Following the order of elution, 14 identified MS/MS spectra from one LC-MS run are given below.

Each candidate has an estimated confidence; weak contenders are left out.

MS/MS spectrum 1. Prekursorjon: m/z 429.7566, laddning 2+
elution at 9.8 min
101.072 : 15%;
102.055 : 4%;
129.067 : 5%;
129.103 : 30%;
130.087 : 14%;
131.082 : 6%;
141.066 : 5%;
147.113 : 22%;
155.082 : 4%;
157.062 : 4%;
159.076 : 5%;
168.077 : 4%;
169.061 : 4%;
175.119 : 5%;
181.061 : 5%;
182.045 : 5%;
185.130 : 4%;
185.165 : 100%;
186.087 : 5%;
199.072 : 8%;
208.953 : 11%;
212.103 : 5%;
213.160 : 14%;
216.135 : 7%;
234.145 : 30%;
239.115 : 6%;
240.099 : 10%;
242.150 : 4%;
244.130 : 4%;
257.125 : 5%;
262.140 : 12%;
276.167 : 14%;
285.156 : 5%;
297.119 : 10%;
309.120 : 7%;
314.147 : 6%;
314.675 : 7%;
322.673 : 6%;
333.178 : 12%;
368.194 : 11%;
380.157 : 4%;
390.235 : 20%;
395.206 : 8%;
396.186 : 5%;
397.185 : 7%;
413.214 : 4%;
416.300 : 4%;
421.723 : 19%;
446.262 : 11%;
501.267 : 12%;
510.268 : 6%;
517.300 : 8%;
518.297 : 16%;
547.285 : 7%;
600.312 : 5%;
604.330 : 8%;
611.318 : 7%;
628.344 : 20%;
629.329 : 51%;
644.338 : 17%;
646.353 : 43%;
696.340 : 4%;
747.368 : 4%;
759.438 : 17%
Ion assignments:
- y1, 147.113
- y2, 234.145
- y4, 390.235
- y5, 518.297
- y6, 646.353
- y7, 759.438
- b2, 213.160
- y1-18, 129.103
- y1-17, 130.087
- y2-18, 216.135
- y5-17, 501.267
- y6-18, 628.344
- y6-17, 629.329
- y6-18(2+), 314.675
- a2, 185.165
- int IQ, 242.150
- int GVS, 244.130
- int QGV, 285.156
- int QQG, 314.147
- int QQGV, 413.214
- immonium Q, 101.072
Peptide: VIQQGVSK - confident
Matched intensity: 59%
Backbone bonds with an ion: 6 of 7
Protein's organism: Chlorella vulgaris
Probably co-isolated: QGASALADK (2+), giving b2 186.087, b3 257.125, y2 262.140, y3 333.178, y4 446.262, y5 517.300, y6 604.330

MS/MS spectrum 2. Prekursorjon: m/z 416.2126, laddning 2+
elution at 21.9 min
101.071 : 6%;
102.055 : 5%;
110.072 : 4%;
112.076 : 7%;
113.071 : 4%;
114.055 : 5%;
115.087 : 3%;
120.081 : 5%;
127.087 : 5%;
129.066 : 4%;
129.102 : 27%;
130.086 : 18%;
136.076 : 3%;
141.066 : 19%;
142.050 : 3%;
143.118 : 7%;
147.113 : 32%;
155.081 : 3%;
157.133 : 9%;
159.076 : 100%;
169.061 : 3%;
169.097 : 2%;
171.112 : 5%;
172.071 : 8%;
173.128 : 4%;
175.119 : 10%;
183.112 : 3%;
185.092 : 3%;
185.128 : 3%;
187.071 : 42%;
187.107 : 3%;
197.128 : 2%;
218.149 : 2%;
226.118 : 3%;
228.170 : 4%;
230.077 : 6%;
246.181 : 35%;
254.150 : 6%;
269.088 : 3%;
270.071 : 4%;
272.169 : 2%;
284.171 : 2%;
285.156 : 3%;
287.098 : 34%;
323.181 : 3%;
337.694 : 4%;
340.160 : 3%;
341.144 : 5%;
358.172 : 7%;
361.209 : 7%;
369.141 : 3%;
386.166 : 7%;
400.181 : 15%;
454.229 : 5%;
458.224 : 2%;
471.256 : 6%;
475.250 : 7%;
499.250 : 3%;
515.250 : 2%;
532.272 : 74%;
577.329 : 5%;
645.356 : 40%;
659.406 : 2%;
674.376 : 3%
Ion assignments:
- y1, 147.113
- y2, 246.181
- y3, 361.209
- y4, 475.250
- y5, 532.272
- y6, 645.356
- y6(2+), 323.181
- b2, 187.071
- y1-18, 129.102
- y1-17, 130.086
- y2-18, 228.170
- y4-17, 458.224
- y5-17, 515.250
- b2-18, 169.061
- a2, 159.076
- int LG-28, 143.118
- int AL-28, 157.133
- int LG, 171.112
- int GN, 172.071
- int AL, 185.128
- int ND, 230.077
- int LGN, 285.156
- int GND, 287.098
- int GNDV, 386.166
- int LGND, 400.181
Peptide: DALGNDVK - confident
Matched intensity: 74%
Backbone bonds with an ion: 6 of 7
Protein's organism: Chlorella vulgaris

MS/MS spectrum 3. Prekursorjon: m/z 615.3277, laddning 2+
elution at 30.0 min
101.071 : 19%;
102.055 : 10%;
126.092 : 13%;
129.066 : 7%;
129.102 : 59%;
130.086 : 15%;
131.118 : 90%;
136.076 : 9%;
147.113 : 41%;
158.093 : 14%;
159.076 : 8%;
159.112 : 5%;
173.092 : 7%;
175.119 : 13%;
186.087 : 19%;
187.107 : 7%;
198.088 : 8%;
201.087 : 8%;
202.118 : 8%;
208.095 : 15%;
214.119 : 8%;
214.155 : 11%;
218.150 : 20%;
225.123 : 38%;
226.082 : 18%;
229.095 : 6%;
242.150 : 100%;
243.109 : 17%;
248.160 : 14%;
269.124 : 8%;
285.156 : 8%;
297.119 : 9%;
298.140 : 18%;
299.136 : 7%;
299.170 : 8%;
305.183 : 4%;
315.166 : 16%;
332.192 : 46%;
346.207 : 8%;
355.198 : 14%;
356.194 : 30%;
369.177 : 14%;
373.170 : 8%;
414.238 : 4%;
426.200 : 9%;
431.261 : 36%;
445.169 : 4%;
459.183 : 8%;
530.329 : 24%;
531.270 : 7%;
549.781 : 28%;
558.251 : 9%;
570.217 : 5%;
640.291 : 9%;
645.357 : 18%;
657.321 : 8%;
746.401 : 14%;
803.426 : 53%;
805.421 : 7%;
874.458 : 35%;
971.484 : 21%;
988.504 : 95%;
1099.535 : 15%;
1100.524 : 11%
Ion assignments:
- y1, 147.113
- y2, 218.150
- y3, 332.192
- y4, 431.261
- y5, 530.329
- y6, 645.357
- y7, 746.401
- y8, 803.426
- y9, 874.458
- y10, 988.504
- b2, 242.150
- b3, 356.194
- y1-18, 129.102
- y1-17, 130.086
- y3-17, 315.166
- y4-17, 414.238
- y10-17, 971.484
- y11-17, 1099.535
- y11-18(2+), 549.781
- b2-17, 225.123
- a2, 214.155
- int AG, 129.066
- int NA-28, 158.093
- int GT, 159.076
- int NA, 186.087
- int VN, 214.119
- int QN, 243.109
- int VNA, 285.156
- int GTDV, 373.170
- immonium Q, 101.071
Peptide: IQNAGTDVVNAK - confident
Matched intensity: 68%
Backbone bonds with an ion: 10 of 11
Protein's organism: Chlorella vulgaris

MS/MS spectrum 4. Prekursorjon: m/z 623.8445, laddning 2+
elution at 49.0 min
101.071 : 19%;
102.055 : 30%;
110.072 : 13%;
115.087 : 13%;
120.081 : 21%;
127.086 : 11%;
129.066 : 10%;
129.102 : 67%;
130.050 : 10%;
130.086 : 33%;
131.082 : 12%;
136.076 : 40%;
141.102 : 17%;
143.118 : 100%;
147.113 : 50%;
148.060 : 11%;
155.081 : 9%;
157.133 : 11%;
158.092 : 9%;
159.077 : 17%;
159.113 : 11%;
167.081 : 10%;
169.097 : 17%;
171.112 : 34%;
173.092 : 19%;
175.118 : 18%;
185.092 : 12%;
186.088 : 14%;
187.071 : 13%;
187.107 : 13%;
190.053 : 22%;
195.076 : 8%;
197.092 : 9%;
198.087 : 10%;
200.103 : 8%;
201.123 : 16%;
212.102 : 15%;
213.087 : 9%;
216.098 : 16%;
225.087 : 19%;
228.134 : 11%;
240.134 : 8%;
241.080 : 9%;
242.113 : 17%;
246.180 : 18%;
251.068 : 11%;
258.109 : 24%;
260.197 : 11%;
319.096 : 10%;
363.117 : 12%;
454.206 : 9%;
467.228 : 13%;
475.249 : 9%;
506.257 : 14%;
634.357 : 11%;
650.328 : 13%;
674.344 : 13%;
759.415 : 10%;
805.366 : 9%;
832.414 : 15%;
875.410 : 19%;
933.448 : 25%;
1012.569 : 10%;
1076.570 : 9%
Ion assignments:
- y1, 147.113
- y2, 246.180
- y5, 634.357
- y10, 1076.570
- b2, 171.112
- b3, 228.134
- y1-18, 129.102
- y1-17, 130.086
- a2, 143.118
- int GTG-18, 198.087
- int GTG, 216.098
- immonium Q, 101.071
Peptide: AVGTGQVQM(ox)IVK - fairly confident
Matched intensity: 34%
Backbone bonds with an ion: 5 of 11
Protein's organism: Chlorella vulgaris

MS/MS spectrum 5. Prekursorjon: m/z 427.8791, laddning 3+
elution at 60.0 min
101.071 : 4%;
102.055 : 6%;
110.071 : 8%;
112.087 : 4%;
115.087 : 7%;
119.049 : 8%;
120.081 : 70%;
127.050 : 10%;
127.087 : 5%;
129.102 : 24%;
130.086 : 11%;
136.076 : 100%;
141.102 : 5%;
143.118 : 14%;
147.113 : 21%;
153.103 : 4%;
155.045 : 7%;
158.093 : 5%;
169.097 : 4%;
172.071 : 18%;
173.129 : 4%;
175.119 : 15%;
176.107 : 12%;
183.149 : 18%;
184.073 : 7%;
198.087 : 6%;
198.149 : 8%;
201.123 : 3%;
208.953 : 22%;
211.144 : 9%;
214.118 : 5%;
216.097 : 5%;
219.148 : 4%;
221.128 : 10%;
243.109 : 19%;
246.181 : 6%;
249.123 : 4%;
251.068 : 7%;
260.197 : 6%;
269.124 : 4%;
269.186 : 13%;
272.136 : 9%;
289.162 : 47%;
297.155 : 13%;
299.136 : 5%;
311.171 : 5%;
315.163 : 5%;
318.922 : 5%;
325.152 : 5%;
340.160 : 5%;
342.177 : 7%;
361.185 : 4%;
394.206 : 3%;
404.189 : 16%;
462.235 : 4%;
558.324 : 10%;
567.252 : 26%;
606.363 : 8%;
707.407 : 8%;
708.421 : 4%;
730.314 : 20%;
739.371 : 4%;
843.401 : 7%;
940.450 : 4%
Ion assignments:
- y1, 175.119
- y2, 289.162
- y3, 404.189
- y4, 567.252
- y5, 730.314
- y6, 843.401
- y7, 940.450
- b2, 172.071
- b3, 243.109
- b4, 342.177
- y1-17, 158.093
- y2-17, 272.136
- b2-17, 155.045
- b4-17, 325.152
- int PL-28, 183.149
- int PL, 211.144
- immonium R-17, 112.087
- immonium Y, 136.076
Peptide: GNAVPLYYDNR - confident
Matched intensity: 45%
Backbone bonds with an ion: 9 of 10
Protein's organism: Chlorella vulgaris

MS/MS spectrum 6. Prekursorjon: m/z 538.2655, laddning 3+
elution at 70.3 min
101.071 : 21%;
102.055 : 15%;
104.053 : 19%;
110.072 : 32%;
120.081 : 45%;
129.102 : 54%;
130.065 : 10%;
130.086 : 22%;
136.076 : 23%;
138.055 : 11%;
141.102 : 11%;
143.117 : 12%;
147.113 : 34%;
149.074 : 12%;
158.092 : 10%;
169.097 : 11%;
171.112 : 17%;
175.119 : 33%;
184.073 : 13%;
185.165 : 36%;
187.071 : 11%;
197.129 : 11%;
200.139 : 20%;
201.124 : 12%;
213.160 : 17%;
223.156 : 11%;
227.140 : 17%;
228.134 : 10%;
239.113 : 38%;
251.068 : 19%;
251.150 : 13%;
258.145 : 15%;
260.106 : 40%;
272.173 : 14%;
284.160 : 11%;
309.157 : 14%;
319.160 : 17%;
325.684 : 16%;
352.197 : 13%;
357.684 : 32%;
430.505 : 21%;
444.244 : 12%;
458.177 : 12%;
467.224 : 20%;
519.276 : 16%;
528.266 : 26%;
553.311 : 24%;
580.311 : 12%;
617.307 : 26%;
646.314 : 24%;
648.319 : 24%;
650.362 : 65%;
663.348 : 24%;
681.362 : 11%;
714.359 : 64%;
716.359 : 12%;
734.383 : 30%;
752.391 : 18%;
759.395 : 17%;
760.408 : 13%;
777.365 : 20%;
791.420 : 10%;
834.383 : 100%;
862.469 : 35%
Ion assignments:
- y1, 175.119
- y2, 272.173
- y5, 617.307
- y5(2+), 309.157
- y6, 714.359
- y6(2+), 357.684
- b2, 239.113
- b3, 352.197
- b4, 467.224
- b5, 580.311
- b6, 681.362
- b7, 752.391
- y1-17, 158.092
- y5-64, 553.311
- y6-64, 650.362
- y6-64(2+), 325.684
- b6-18, 663.348
- b7-18, 734.383
- immonium M, 104.053
- immonium H, 110.072
Peptide: THIDLTAM(ox)PPM(ox)TPR - confident
Matched intensity: 36%
Backbone bonds with an ion: 10 of 13

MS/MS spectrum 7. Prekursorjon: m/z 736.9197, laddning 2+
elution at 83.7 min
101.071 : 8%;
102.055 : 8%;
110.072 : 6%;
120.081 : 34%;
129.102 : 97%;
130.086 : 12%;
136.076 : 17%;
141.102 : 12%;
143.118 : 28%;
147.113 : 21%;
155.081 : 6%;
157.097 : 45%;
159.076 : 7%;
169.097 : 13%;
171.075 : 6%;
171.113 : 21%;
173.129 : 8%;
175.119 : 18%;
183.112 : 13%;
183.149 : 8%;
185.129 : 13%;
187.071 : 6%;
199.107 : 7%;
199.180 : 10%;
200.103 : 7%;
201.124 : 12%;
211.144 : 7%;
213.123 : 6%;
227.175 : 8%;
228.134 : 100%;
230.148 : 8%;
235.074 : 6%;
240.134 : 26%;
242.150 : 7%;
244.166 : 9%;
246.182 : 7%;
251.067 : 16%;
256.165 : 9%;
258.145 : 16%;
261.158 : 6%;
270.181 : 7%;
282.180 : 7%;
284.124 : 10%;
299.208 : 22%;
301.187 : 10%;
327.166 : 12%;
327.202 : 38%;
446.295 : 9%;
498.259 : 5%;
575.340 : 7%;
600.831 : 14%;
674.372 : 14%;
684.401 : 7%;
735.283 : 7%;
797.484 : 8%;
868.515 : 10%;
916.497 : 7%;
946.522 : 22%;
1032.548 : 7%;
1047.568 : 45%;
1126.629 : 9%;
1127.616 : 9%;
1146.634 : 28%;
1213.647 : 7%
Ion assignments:
- y1, 147.113
- y2, 246.182
- y4, 446.295
- y5, 575.340
- y9, 946.522
- y10, 1047.568
- y11, 1146.634
- b2, 157.097
- b3, 228.134
- b4, 327.202
- y1-17, 130.086
- a2, 129.102
- a4, 299.208
- int VA-28, 143.118
- int TG, 159.076
- int VA, 171.113
- int VT-28, 173.129
- int VT-18, 183.112
- int VT, 201.124
- int VTG-18, 240.134
- int VTG, 258.145
- int VAV, 270.181
- immonium E, 102.055
Peptide: GVAVVTGNTVESIVK - confident
Matched intensity: 60%
Backbone bonds with an ion: 9 of 14
Protein's organism: Chlorella vulgaris

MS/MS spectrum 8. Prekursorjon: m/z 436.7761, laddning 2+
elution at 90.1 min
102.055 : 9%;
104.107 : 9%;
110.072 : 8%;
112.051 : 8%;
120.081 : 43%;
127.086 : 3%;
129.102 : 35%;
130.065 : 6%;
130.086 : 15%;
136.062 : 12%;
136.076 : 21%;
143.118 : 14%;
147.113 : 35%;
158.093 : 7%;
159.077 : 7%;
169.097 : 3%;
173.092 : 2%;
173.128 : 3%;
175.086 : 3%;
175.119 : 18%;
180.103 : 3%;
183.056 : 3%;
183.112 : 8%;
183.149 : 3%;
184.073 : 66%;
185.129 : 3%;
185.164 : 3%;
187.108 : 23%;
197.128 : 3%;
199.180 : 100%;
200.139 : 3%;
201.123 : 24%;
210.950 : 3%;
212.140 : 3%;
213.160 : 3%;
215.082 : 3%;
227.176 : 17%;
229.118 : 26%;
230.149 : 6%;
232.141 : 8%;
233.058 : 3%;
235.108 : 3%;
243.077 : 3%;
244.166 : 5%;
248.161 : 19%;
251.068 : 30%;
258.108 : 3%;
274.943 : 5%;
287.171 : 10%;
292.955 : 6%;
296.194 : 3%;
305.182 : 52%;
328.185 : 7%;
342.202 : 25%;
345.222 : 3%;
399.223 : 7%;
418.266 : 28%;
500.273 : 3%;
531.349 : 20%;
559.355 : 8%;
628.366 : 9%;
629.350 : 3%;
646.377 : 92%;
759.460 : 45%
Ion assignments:
- y1, 147.113
- y2, 248.161
- y3, 305.182
- y4, 418.266
- y5, 531.349
- y6, 646.377
- y7, 759.460
- b2, 227.176
- b3, 342.202
- y1-18, 129.102
- y1-17, 130.086
- y2-18, 230.149
- y3-18, 287.171
- y4-17(2+), 201.123
- y6-18, 628.366
- y6-17, 629.350
- a2, 199.180
- int GT, 159.077
- int LD, 229.118
- int DLLG, 399.223
Peptide: LLDLLGTK - confident
Matched intensity: 60%
Backbone bonds with an ion: 7 of 7
Protein's organism: Chlorella vulgaris

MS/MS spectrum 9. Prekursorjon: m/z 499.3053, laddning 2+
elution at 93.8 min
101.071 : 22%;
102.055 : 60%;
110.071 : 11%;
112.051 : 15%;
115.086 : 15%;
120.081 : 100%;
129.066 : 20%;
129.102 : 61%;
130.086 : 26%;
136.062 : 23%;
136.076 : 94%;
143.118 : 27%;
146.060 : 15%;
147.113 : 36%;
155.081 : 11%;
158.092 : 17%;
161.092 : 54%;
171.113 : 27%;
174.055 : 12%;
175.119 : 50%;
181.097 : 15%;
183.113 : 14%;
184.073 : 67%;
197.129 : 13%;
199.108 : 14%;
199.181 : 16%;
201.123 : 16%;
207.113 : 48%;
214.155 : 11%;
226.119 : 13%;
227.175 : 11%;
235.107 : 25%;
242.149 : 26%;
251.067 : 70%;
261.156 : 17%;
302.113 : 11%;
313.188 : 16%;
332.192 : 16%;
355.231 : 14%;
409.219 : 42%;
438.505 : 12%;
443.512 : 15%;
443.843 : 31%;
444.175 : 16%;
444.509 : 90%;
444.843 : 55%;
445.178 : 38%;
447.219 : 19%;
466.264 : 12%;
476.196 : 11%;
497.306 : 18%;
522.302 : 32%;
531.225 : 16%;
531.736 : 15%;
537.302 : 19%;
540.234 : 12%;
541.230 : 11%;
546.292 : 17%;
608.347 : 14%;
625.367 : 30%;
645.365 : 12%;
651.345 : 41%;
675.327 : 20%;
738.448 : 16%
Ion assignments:
- y2, 161.092
- b2, 242.149
- b3, 355.231
- b6, 625.367
- b7, 738.448
- b4-17, 466.264
- b5-17, 537.302
- b6-17, 608.347
- a1, 101.071
- a2, 214.155
Peptide: QLLQAALVAA - fairly confident
Matched intensity: 12%
Backbone bonds with an ion: 5 of 9
Protein's organism: Chlorella vulgaris

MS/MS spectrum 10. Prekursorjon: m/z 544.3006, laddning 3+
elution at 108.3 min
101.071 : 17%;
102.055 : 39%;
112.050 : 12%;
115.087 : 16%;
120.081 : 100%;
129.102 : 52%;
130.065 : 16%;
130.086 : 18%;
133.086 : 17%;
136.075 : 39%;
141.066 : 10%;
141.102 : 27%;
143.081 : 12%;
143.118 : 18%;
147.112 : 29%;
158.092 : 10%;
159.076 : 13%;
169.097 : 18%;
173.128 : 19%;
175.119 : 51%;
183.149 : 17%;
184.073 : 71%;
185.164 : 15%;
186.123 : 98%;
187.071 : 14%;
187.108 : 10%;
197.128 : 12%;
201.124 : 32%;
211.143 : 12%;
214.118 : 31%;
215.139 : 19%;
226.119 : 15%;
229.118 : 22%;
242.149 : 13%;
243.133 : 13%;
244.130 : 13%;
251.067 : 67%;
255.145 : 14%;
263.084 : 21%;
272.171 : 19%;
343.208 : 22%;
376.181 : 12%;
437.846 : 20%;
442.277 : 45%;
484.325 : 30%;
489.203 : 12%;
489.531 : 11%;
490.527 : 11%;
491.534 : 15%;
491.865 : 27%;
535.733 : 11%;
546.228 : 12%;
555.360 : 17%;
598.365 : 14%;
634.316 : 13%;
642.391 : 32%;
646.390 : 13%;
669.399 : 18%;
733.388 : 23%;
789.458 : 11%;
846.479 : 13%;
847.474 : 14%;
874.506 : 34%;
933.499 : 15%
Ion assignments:
- y1, 175.119
- y2, 272.171
- y3, 343.208
- y4, 442.277
- y5, 555.360
- y6, 642.391
- y7, 789.458
- y8, 846.479
- b2, 187.108
- b3, 244.130
- y1-17, 158.092
- y2-17, 255.145
- b2-18, 169.097
- b3-18, 226.119
- int AAA, 214.118
- int VAA, 242.149
- immonium F, 120.081
- y8 13C, 847.474
Peptide: VSGVAAAAASGFSLVAPR - confident
Matched intensity: 30%
Backbone bonds with an ion: 10 of 17
Protein's organism: Chlorella vulgaris

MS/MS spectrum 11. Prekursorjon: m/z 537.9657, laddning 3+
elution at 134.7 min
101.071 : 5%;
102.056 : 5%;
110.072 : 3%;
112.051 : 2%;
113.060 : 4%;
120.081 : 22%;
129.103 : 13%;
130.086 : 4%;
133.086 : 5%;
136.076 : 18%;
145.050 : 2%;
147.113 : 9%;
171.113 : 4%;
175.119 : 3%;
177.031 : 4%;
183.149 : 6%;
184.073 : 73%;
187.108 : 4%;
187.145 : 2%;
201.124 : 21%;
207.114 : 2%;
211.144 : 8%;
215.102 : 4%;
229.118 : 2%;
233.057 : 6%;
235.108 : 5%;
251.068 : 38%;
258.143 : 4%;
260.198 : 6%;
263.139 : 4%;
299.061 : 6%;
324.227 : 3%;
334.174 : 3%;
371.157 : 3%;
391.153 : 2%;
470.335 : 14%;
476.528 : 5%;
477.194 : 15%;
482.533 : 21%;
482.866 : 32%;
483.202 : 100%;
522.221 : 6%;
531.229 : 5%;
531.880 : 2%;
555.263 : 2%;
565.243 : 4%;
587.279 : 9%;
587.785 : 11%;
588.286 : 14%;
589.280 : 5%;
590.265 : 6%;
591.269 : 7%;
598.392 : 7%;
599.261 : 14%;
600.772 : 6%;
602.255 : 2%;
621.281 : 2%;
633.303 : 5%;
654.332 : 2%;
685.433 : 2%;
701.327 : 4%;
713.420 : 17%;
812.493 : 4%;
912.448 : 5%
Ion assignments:
- y1, 147.113
- y2, 260.198
- y3(2+), 187.145
- y4, 470.335
- y6, 598.392
- y7, 713.420
- y8, 812.493
- b2, 235.108
- b3, 334.174
- b6, 701.327
- y1-18, 129.103
- y1-17, 130.086
- a2, 207.114
- immonium F, 120.081
- immonium Y, 136.076
Peptide: YAVFGYVVDGAPLLK - confident
Matched intensity: 20%
Backbone bonds with an ion: 10 of 14
Protein's organism: Chlorella vulgaris

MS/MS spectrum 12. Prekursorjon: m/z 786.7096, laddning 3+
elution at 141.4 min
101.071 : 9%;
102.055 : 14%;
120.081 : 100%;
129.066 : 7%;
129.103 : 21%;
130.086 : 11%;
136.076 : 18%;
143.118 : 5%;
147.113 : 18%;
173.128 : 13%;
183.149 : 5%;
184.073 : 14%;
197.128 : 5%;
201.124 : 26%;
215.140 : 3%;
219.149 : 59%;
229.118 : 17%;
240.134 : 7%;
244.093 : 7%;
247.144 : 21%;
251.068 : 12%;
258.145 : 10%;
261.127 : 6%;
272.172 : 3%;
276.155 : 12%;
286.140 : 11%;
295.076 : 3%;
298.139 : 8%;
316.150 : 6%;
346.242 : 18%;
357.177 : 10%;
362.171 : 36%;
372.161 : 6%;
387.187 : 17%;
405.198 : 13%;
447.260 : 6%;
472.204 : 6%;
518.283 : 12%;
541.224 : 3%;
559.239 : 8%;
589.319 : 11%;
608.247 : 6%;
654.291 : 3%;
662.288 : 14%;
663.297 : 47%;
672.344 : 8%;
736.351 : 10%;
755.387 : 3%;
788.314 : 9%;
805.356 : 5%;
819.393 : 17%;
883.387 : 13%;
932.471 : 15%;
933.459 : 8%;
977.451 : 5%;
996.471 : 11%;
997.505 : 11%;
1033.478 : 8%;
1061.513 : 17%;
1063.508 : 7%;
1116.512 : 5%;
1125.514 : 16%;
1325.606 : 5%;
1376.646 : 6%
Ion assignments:
- y1, 147.113
- y2, 276.155
- y3, 405.198
- y4, 518.283
- y5, 589.319
- y6, 736.351
- y7, 883.387
- y8, 996.471
- y9, 1125.514
- b2, 247.144
- b3, 362.171
- b10, 1033.478
- y1-18, 129.103
- y1-17, 130.086
- y2-18, 258.145
- y3-18, 387.187
- y7-64, 819.393
- y8-64, 932.471
- y9-64, 1061.513
- b11-18, 1116.512
- a2, 219.149
- int GA-28, 101.071
- int GA, 129.066
- int SL-28, 173.128
- int SL, 201.124
- int DL, 229.118
- int GAD, 244.093
- int IM(ox), 261.127
- int DLG, 286.140
- int M(ox)M(ox), 295.076
- int DSL-18, 298.139
- int DSL, 316.150
- int DLGA, 357.177
- immonium E, 102.055
- immonium F, 120.081
Peptide: FVDLGADSLDTVEIM(ox)M(ox)ALEEK - confident
Matched intensity: 70%
Backbone bonds with an ion: 12 of 20
Protein's organism: Chlorella vulgaris

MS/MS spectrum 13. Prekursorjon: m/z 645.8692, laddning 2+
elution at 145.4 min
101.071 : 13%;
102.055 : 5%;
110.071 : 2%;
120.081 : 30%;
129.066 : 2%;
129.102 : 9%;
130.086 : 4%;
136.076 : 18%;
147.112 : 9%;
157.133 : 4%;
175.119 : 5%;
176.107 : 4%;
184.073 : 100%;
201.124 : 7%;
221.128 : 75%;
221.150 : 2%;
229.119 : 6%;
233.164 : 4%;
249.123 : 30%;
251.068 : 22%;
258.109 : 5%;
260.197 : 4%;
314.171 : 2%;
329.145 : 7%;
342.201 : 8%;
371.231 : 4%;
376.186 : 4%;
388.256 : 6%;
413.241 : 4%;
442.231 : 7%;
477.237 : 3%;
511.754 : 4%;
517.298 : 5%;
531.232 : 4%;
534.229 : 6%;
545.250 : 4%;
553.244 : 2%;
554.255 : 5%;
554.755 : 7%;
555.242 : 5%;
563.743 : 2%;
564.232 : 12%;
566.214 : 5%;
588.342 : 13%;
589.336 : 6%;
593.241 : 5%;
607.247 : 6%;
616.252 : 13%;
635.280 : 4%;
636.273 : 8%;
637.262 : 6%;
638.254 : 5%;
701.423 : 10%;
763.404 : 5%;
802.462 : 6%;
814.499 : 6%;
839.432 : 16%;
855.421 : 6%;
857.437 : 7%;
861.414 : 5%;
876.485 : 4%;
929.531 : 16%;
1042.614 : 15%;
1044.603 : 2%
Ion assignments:
- y1, 147.112
- y2, 260.197
- y3, 388.256
- y4, 517.298
- y6, 701.423
- y7, 814.499
- y8, 929.531
- y9, 1042.614
- b2, 249.123
- b4, 477.237
- y1-18, 129.102
- y1-17, 130.086
- y3-17, 371.231
- a2, 221.128
- int IAE, 314.171
- int AEQ, 329.145
- int LDL, 342.201
- int FLD, 376.186
- int DLIA, 413.241
- int IAEQ, 442.231
- immonium Q, 101.071
- immonium E, 102.055
- immonium F, 120.081
Peptide: TFLDLIAEQIK - confident
Matched intensity: 44%
Backbone bonds with an ion: 8 of 10
Protein's organism: Chlorella vulgaris

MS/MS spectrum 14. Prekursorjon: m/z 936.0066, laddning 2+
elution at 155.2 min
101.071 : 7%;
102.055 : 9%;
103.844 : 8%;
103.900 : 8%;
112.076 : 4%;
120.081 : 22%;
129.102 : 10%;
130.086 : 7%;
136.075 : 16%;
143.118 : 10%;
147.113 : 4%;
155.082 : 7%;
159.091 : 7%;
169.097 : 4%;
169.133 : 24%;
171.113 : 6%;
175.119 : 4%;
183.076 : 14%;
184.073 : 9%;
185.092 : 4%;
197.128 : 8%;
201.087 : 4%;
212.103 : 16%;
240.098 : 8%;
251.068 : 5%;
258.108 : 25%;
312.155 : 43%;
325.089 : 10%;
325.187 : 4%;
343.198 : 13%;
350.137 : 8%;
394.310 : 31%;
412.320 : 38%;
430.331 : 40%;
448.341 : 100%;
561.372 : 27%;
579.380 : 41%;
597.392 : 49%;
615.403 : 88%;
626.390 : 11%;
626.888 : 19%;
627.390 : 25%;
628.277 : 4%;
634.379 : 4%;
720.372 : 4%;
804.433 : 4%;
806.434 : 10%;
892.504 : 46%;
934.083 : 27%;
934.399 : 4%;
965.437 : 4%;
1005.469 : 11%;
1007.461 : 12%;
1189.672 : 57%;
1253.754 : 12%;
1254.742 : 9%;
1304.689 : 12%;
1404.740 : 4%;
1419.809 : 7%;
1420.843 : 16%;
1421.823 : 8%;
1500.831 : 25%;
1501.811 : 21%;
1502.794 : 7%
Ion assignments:
- y1, 175.119
- y8, 892.504
- y11, 1189.672
- y12, 1304.689
- y14, 1500.831
- b2, 201.087
- b3, 258.108
- b2-18, 183.076
- b3-18, 240.098
- a1, 102.055
- int PVD, 312.155
- immonium F, 120.081
Peptide: EAGLPVDPSIPVFGFIGR - fairly confident
Matched intensity: 24%
Backbone bonds with an ion: 7 of 17
Protein's organism: Chlorella vulgaris

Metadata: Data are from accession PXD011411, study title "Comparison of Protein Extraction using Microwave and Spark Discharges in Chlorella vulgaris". The analysed material came from Chlorella vulgaris. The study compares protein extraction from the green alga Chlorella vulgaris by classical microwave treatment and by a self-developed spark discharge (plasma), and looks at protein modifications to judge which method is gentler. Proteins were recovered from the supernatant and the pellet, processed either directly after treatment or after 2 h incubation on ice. Conditions of this sample: material: whole cells; treatment: spark discharge; extract: pellet; time: directly processed. Enzyme: trypsin. Fragmentation was carried out by HCD, with Q Exactive as the instrument.